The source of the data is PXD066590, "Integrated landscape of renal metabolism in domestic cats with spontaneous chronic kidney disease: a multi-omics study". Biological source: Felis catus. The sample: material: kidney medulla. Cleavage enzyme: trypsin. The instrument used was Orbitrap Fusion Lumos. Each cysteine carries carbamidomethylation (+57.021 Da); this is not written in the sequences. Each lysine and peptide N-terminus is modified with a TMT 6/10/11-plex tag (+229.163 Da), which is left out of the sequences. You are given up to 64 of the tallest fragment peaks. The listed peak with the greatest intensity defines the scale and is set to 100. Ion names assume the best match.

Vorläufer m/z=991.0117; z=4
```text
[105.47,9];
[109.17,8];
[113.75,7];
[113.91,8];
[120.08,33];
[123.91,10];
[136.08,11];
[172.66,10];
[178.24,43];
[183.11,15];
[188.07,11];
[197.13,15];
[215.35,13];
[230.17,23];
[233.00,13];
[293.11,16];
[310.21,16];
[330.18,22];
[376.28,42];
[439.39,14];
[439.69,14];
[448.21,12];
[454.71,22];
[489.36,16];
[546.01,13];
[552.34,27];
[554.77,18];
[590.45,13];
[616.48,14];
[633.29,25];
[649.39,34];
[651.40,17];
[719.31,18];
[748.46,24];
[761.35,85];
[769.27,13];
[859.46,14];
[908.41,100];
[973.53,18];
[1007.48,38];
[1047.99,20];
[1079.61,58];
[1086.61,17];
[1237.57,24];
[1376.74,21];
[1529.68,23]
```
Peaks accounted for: 376.28 is y1+ +K, 489.36 is y2+ +L, 649.39 is y3+ +C, 748.46 is y4+ +V, 1079.61 is y7+ +PSF, 633.29 is b3+ +QCD, 761.35 is b4+ +Q, 908.41 is b5+ +F, 1007.48 is b6+ +V, 1237.57 is b8+ +TE, 1529.68 is b10+ +YE, 1376.74 is y10-CH4SO+, 197.13 is int PV, 293.11 is int EY, 310.21 is int PVL, 552.34 is int PVLIE, 651.40 is int PVLIEV, 120.08 is Imm-F, 136.08 is Imm-Y, 230.17 is tag ion
Suggested sequence: QCDQFVTEYEPVLIEVLVEVM[Oxidation]DPSFVCLK
Conf.: high, 90%
Chemical formula: C173[13C]8H284N36[15N]2O54S3; Precursor error: +4.1 ppm; Bond coverage: 11 of 28; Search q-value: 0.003; Protein match: Prosaposin (PSAP, A0ABI7YHN0); Organism: Felis catus; Neutral mass: 3960.018 Da; Order not shown by the fragments: Q1-D3, T7-E8, Y9-E10, P11-D22, P23-F25